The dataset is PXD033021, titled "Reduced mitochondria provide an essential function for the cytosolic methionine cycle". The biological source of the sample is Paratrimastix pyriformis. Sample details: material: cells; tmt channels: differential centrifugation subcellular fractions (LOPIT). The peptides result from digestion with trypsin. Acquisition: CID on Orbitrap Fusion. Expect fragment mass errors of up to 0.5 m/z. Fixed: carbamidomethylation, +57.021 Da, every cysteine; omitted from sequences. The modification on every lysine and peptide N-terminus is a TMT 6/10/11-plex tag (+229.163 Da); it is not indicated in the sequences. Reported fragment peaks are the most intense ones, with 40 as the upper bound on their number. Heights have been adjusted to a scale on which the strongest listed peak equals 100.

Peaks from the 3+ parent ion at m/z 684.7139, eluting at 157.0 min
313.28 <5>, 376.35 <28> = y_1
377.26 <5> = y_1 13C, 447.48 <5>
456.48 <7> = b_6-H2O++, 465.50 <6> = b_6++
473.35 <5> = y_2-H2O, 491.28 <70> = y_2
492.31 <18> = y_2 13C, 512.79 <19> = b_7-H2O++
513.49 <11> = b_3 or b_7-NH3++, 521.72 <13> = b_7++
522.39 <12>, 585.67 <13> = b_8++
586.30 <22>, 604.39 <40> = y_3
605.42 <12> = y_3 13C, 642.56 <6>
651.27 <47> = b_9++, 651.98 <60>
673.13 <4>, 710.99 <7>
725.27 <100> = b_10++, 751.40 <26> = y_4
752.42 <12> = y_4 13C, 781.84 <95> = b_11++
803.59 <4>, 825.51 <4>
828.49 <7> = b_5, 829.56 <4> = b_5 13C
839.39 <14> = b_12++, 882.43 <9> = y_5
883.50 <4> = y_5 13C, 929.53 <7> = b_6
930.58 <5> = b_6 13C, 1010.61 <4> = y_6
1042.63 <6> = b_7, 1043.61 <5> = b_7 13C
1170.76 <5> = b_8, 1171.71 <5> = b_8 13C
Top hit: VSPEWTLQMFIDK 0.99
PTMs: only the fixed ones | Formula: C90[13C]8H152N18[15N]2O25S | Error: +1.5 ppm | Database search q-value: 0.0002 | Residues whose order the peaks leave open: V1-W5